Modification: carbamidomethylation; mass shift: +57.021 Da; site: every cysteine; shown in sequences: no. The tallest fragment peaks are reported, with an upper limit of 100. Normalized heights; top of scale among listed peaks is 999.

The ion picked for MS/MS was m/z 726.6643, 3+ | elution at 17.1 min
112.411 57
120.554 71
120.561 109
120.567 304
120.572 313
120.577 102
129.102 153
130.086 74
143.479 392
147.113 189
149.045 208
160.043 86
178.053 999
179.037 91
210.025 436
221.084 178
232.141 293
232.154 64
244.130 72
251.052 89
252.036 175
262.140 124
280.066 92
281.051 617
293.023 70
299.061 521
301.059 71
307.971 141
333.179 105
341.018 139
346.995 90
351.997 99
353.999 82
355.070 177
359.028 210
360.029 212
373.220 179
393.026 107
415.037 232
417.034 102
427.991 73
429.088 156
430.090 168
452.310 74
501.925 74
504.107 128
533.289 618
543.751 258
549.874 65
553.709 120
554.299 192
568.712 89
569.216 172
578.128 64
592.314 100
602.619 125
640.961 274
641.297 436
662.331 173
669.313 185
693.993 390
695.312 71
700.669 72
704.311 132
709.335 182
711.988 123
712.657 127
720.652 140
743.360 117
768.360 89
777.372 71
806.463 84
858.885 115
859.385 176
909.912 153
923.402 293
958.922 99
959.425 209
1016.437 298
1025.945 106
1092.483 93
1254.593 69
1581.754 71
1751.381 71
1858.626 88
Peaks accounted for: 147.113 [y1]; 262.140 [y2]; 333.179 [y3]; 1092.483 [y10]; 768.360 [y14++]; 640.961 [y17+++]; 543.751 [b10++]; 1254.593 [b12]; 777.372 [b15++]; 858.885 [b16++]; 923.402 [b17++]; 958.922 [b18++]; 1016.437 [b19++]; 129.102 [y1-H2O]; 130.086 [y1-NH3]; 244.130 [y2-H2O]; 695.312 [y13-NH3++]; 669.313 [b13-H2O++]; 720.652 [p-H2O+++]; 641.297 [y17+++ isotope]; 859.385 [b16++ isotope]; 959.425 [b18++ isotope]
Sequence: AADDRNETGRPATPTM(diox)EADK (confidence 40%)

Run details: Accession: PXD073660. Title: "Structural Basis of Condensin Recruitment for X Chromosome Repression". Species sampled: Caenorhabditis elegans. Proteolysis: trypsin. Spectrometer: Orbitrap Ascend.